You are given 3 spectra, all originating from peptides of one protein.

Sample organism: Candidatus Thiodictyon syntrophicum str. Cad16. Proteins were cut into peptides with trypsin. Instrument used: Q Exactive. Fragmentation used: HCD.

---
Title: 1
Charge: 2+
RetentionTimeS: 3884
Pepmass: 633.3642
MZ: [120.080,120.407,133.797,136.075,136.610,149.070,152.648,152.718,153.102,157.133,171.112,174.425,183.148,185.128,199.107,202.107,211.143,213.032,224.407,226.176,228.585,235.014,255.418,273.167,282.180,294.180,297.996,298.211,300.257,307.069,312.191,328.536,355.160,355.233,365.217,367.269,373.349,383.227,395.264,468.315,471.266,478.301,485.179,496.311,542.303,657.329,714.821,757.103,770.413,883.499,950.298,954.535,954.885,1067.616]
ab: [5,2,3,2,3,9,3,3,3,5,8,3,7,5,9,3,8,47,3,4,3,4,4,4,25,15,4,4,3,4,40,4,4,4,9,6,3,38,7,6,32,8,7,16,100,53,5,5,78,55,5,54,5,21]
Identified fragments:
157.133: internal-LA-CO
171.112: a2
183.148: internal-PL-CO
185.128: internal-LA
199.107: b2
211.143: internal-PL
282.180: internal-PLA
294.180: b3-H2O
298.211: internal-LAL
312.191: b3
355.160: internal-DAPA
355.233: a4
365.217: b4-H2O
383.227: b4
395.264: internal-PLAL
468.315: a5
471.266: y5
478.301: b5-H2O
496.311: b5
542.303: y6
657.329: y7
770.413: y8
883.499: y9
954.535: y10
1067.616: y11
Putative peptide: TPLALLDAPAAGR
How sure: secure

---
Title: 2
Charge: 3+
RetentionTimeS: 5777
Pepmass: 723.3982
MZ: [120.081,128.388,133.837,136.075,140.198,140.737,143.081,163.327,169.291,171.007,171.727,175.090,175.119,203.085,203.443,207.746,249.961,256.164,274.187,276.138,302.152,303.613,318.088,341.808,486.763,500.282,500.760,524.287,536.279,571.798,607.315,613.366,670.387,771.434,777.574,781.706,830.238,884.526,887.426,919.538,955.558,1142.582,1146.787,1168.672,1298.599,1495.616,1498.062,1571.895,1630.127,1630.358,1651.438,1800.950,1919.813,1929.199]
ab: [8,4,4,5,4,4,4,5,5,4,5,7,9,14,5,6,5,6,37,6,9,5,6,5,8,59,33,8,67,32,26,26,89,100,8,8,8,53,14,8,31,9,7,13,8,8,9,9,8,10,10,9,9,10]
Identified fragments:
143.081: internal-AA
175.090: a2
175.119: y1
203.085: b2
256.164: internal-IAA
274.187: y2
302.152: b3
500.282: y4
613.366: y5
670.387: y6
771.434: y7
884.526: y8
887.426: b9
955.558: y9
1142.582: b12
1168.672: y12
Putative peptide: MAVGEALTNIAAAAITGLPEVR
How sure: secure

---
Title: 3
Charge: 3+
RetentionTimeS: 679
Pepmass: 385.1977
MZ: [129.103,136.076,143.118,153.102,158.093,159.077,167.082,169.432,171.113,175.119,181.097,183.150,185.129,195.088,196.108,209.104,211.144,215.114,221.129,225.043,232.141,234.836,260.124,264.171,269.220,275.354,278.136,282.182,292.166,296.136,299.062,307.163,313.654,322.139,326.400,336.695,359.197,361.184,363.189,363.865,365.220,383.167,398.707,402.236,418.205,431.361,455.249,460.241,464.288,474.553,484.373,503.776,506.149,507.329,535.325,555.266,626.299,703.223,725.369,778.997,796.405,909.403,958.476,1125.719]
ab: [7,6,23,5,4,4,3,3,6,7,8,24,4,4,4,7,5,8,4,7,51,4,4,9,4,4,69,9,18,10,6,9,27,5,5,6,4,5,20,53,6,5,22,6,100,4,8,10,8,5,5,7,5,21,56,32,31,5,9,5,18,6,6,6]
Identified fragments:
143.118: internal-AV-CO
158.093: y1-NH3
171.113: internal-AV
175.119: y1
181.097: y3 2+
183.150: internal-PI-CO
185.129: internal-IA
195.088: internal-HG
209.104: internal-AH
211.144: internal-PI
215.114: y2-NH3
232.141: y2
278.136: y5 2+
282.182: internal-PIA
313.654: y6 2+
361.184: y3
363.189: y7 2+
363.865: precursor-CH4SO 3+
365.220: b4-CH4SO
398.707: y8 2+
418.205: y4
455.249: y9 2+
464.288: b5-CH4SO
503.776: y10 2+
535.325: b6-CH4SO
555.266: y5
626.299: y6
725.369: y7
796.405: y8
Putative peptide: M[Oxidation]PIAVAHGEGR
How sure: secure

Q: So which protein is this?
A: Phosphoribosylformylglycinamidine synthase (purL, A0A2K8UFS0).

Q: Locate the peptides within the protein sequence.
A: TPLALLDAPAAGR (702-714), MAVGEALTNIAAAAITGLPEVR (715-736), MPIAVAHGEGR (1197-1207).

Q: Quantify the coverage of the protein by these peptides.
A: The protein has 1300 residues and they cover 46 of them (4%).